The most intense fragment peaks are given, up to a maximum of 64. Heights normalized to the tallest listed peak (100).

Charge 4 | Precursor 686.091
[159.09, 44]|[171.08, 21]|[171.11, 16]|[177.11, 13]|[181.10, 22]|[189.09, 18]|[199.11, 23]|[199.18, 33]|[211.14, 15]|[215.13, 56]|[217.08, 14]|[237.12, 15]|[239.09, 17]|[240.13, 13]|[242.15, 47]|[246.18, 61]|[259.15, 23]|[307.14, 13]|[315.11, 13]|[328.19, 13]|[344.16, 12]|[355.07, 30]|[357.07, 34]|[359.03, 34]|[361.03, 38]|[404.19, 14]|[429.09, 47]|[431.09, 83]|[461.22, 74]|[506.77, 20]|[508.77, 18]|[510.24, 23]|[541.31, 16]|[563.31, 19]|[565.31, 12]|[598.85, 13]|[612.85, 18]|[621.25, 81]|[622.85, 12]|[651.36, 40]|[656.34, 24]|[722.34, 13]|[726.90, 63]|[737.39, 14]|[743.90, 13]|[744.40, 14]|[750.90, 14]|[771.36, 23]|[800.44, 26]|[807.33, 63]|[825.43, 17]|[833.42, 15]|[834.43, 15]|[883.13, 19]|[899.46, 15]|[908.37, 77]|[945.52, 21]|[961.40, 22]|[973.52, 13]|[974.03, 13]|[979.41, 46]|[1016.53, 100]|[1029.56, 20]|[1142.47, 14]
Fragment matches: 307.14 -> y(2) +C[+57.0215]K, 404.19 -> y(3) +P, 461.22 -> y(4) +G, 621.25 -> y(5) +C[+57.0215], 807.33 -> y(6) +W, 908.37 -> y(7) +T, 979.41 -> y(8) +A, 1142.47 -> y(9) +Y, 541.31 -> b(5), 656.34 -> b(6) +D, 771.36 -> b(7) +D, 899.46 -> b(8) +K, 506.77 -> b(9)++ +L, 563.31 -> b(10)++ +I, 612.85 -> b(11)++ +V, 726.90 -> b(13)++ +LD, 800.44 -> b(14)++ +F, 961.40 -> y(8)-H2O, 315.11 -> int(C[+57.0215]GP), 328.19 -> int(VLD), 159.09 -> immonium W
Top hit: RIEAADDKLIVLDFYATWC[+57.0215]GPC[+57.0215]K - confident, 99%
PTMs: carbamidomethylation on C19 and carbamidomethylation on C22
Formula: C123H189N31O36S2
Theoretical neutral mass: 2740.3353 Da
Cleavages seen: 16 of 22
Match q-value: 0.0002
Source protein: Thioredoxin-1 (dhd, P47938)
Neutral mass: 2740.335 Da

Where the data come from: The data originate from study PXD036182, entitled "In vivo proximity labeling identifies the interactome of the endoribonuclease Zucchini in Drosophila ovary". organism=Drosophila melanogaster. Sample details: material: ovary; extract: streptavidin-enriched biotinylated peptides. The digestion used trypsin. Fragmentation was carried out by HCD, with Orbitrap Eclipse as the instrument.